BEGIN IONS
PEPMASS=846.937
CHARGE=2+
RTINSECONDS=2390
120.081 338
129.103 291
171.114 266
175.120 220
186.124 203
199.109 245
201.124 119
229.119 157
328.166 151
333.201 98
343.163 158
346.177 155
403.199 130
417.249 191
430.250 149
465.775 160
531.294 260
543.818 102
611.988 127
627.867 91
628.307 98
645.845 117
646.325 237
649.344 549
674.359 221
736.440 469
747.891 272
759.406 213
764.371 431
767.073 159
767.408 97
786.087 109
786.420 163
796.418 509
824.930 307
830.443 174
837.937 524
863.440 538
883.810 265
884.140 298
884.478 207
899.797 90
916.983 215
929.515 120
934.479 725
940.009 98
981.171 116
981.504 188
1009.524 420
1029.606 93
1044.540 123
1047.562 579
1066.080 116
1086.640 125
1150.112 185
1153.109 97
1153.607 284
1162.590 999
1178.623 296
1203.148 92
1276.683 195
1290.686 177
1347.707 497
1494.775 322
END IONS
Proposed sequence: TPFGKDLAVDFQQAR, very likely, 90%
PTMs: none; Share of listed intensity explained: 62%; Bond coverage: 11 of 14; Source protein: 4-hydroxy-tetrahydrodipicolinate synthase (dapA, A0A1M6B6J5); Measured neutral mass: 1691.859 Da; Stretches of unproven order: F11-A14
Fragment matches:
1162.590: y10
934.479: y8
1047.562: y9
649.344: y5
863.440: y7
837.937: p-H2O++
796.418: y14++
1347.707: y12
764.371: y6
120.081: F immonium
1494.775: y13
747.891: y13++
171.114: a2
531.294: b5
199.109: b2
646.325: b6
674.359: y12++
175.120: y1
759.406: b7
186.124: int. GK
1290.686: y11
830.443: b8
229.119: int. DL
346.177: b3
328.166: b3-H2O
430.250: int. PFGK
403.199: b4
1044.540: b10
929.515: b9
201.124: int. DL-CO
645.845: y11++
628.307: b6-H2O

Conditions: Organism of origin: Desulfofundulus sp. TPOSR. Recorded for this sample: strain: TPOSR (DSM 110707); genome: GCF_011393055.1; material: cells; treatment: lactate (20 mM) as electron donor; time: mid-exponential phase. The peptides result from digestion with trypsin. Acquisition details: instrument Orbitrap Exploris 480, fragmentation HCD.